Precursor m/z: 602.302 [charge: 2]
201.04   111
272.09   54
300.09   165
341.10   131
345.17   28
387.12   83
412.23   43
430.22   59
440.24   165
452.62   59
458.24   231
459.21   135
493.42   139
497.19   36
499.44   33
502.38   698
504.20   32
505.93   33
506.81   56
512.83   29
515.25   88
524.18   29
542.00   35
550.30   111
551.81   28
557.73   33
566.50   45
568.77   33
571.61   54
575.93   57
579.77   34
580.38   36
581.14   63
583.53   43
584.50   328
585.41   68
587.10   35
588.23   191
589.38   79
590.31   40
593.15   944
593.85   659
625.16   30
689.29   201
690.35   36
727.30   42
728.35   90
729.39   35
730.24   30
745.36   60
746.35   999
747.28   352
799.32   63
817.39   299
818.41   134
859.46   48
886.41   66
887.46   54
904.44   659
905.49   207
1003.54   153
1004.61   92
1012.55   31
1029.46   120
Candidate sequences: {"AEVSAGTENGIR": "99%"}
PTMs: none; Elemental formula: C48H82N16O20; Intensity explained: 75%; From protein: adenylate kinase (KP509_22G056000, A0A8T2S7E9); Protein positions: 118-129
Peaks accounted for:
746.35,y7
593.15,p-H2O(2+)
502.38,y10(2+)
904.44,y9
747.28,y7 isotope
817.39,y8
458.24,b5
905.49,y9 isotope
689.29,y6
588.23,y5
440.24,b5-H2O
300.09,b3
1003.54,y10
493.42,y10-H2O(2+)
459.21,y4
818.41,y8 isotope
1029.46,b11
201.04,b2
1004.61,y10 isotope
728.35,y7-H2O
515.25,b6
387.12,b4
589.38,y5 isotope
886.41,y9-H2O
799.32,y8-H2O
745.36,b8
430.22,a5
272.09,a3
859.46,b9
727.30,b8-H2O
690.35,y6 isotope
497.19,b6-H2O
345.17,y3

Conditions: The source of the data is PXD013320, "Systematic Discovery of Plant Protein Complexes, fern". Sample organism: Ceratopteris richardii. Experimental condition: run type: fraction series; material: frond extract; extract: native extract, size exclusion chromatography. Proteolysis was carried out with trypsin. The measurements were made on Orbitrap Fusion. MS2 resolution: low (0.5 m/z tolerance).